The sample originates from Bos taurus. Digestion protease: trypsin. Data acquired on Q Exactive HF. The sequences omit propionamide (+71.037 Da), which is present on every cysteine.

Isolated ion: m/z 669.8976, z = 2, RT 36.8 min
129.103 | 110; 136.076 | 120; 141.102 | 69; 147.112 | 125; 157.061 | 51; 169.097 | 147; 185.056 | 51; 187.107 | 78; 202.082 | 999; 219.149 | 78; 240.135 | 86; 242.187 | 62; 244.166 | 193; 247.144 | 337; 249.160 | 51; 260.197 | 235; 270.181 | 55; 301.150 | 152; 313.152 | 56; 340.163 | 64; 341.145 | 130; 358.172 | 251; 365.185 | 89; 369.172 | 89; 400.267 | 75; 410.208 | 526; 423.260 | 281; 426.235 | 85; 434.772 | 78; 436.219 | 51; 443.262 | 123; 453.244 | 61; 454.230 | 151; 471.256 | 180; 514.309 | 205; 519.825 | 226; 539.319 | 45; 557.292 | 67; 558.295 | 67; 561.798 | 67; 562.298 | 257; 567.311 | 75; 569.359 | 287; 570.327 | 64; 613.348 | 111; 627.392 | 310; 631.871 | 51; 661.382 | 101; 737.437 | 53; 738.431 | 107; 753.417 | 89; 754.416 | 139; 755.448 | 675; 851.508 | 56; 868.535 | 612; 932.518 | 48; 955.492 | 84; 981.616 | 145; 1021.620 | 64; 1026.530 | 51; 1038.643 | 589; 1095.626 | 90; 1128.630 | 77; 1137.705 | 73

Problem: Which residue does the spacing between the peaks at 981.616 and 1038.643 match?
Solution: The observed gap, 57.027, agrees with the residue mass of glycine (G), 57.021.

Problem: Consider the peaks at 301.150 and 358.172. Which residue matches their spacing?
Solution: A residue mass of 57.021, that of glycine (G), matches the observed gap of 57.022.

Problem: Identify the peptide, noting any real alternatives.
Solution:
1. SNVGLIQLNRPK	99%

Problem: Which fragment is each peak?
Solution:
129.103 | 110 y1-H2O; 136.076 | 120 unknown; 141.102 | 69 unknown; 147.112 | 125 y1; 157.061 | 51 unknown; 169.097 | 147 unknown; 185.056 | 51 b2-NH3; 187.107 | 78 unknown; 202.082 | 999 b2; 219.149 | 78 unknown; 240.135 | 86 unknown; 242.187 | 62 unknown; 244.166 | 193 y2; 247.144 | 337 unknown; 249.160 | 51 unknown; 260.197 | 235 unknown; 270.181 | 55 internal VGL; 301.150 | 152 b3; 313.152 | 56 unknown; 340.163 | 64 b4-H2O; 341.145 | 130 b4-NH3; 358.172 | 251 b4; 365.185 | 89 unknown; 369.172 | 89 unknown; 400.267 | 75 y3; 410.208 | 526 unknown; 423.260 | 281 unknown; 426.235 | 85 unknown; 434.772 | 78 y7++; 436.219 | 51 unknown; 443.262 | 123 a5; 453.244 | 61 b5-H2O; 454.230 | 151 b5-NH3; 471.256 | 180 b5; 514.309 | 205 y4; 519.825 | 226 y9++; 539.319 | 45 unknown; 557.292 | 67 unknown; 558.295 | 67 unknown; 561.798 | 67 unknown; 562.298 | 257 unknown; 567.311 | 75 b6-NH3; 569.359 | 287 y10++; 570.327 | 64 unknown; 613.348 | 111 unknown; 627.392 | 310 y5; 631.871 | 51 unknown; 661.382 | 101 parent-NH3++; 737.437 | 53 unknown; 738.431 | 107 y6-NH3; 753.417 | 89 unknown; 754.416 | 139 unknown; 755.448 | 675 y6; 851.508 | 56 y7-NH3; 868.535 | 612 y7; 932.518 | 48 unknown; 955.492 | 84 unknown; 981.616 | 145 y8; 1021.620 | 64 y9-NH3; 1026.530 | 51 unknown; 1038.643 | 589 y9; 1095.626 | 90 b10; 1128.630 | 77 unknown; 1137.705 | 73 y10